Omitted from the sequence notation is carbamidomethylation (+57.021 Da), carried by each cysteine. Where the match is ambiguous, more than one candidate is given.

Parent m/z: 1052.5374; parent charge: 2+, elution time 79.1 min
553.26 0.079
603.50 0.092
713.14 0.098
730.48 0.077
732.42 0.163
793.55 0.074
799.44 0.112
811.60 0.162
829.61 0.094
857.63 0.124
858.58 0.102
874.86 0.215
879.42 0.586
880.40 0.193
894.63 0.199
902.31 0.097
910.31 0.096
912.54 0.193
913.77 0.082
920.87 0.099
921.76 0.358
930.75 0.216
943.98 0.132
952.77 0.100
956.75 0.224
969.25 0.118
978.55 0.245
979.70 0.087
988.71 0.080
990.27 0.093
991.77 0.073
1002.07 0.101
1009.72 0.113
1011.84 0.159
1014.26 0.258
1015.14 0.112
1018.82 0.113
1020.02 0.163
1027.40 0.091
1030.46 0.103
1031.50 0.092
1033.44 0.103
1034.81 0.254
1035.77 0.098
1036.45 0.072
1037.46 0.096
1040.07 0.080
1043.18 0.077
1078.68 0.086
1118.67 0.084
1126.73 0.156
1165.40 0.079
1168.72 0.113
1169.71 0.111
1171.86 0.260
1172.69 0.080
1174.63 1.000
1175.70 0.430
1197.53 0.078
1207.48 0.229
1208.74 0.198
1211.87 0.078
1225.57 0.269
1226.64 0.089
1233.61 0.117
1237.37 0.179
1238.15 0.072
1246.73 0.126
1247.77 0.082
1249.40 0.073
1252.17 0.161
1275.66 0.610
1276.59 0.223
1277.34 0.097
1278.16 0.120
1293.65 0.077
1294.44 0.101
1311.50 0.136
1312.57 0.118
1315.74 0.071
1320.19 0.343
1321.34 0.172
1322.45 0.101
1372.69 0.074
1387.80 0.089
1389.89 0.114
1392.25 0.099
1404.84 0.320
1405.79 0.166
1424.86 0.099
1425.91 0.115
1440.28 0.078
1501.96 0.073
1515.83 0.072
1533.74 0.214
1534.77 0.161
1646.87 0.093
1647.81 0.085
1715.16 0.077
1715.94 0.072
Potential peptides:
- SLGLSLEETPVVFENVSFH (0.99)
Theoretical neutral mass: 2103.0524 Da | Precursor mass error: +3.7 ppm | Explained intensity: 35% | Cleavages seen: 9 of 18 | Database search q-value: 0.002 | Protein: Fatty acid synthase (Fasn, P19096) | Precursor neutral mass: 2103.060 Da | Specificity: one end was not made by the enzyme
Ion assignments: {"b6-H2O": 553.26, "y6": 732.42, "b8": 829.61, "y7": 879.42, "y7 isotope": 880.40, "b9-H2O": 912.54, "y8": 978.55, "y8 isotope": 979.70, "b11": 1126.73, "y10": 1174.63, "y10 isotope": 1175.70, "y11": 1275.66, "y11 isotope": 1276.59, "b13": 1372.69, "y12": 1404.84, "y12 isotope": 1405.79, "b14": 1501.96, "y13-H2O": 1515.83, "y13": 1533.74, "y13 isotope": 1534.77, "y14": 1646.87, "y14 isotope": 1647.81}

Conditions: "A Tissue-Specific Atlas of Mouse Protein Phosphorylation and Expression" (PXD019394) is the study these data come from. The biological material was derived from Mus musculus. Sample conditions: run type: fraction series; material: brain; extract: whole proteome, in-gel tryptic digest; fraction: 2. The digest was prepared with trypsin. Precursors were fragmented using CID; instrument: LTQ Orbitrap. Expect fragment mass errors of up to 0.5 m/z.